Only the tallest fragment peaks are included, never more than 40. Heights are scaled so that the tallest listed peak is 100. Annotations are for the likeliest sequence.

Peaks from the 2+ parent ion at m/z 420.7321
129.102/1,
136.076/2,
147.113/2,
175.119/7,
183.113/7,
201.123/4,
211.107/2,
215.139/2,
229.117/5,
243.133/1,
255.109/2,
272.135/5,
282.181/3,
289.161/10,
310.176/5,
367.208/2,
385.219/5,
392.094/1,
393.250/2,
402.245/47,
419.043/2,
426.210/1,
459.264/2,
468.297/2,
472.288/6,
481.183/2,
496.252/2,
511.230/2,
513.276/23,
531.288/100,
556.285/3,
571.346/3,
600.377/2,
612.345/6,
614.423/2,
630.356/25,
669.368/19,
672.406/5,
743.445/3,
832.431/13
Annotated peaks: 175.119: y(1)+, 289.161: y(2)+, 402.245: y(3)+, 531.288: y(4)+, 630.356: y(5)+, 211.107: b(2)+, 310.176: b(3)+, 272.135: y(2)-NH3+, 385.219: y(3)-NH3+, 513.276: y(4)-H2O+, 612.345: y(5)-H2O+, 183.113: a(2)+, 282.181: a(3)+, 201.123: int(VE-CO), 215.139: int(EL-CO), 229.117: int(VE), 243.133: int(EL)
Putative peptide: [Gln->pyro-Glu]-QVVELNR [99%]
Mods: cyclisation to pyroglutamate on the N-terminus; Elemental formula: C36H61N11O12; Theoretical neutral mass: 839.4501 Da; Intensity explained: 77%; Cleavages seen: 5 of 6; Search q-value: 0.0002; Protein's organism: Chlamydomonas reinhardtii; Precursor neutral mass: 839.450 Da; Residues the ladder does not order: Q1-V2

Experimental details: The sample was obtained from Chlamydomonas reinhardtii. Sample conditions: material: cells, membrane-enriched pellet; treatment: UV-B; time: 16 h; medium: High Salt Medium. Digested with trypsin. Data acquired on Q Exactive HF.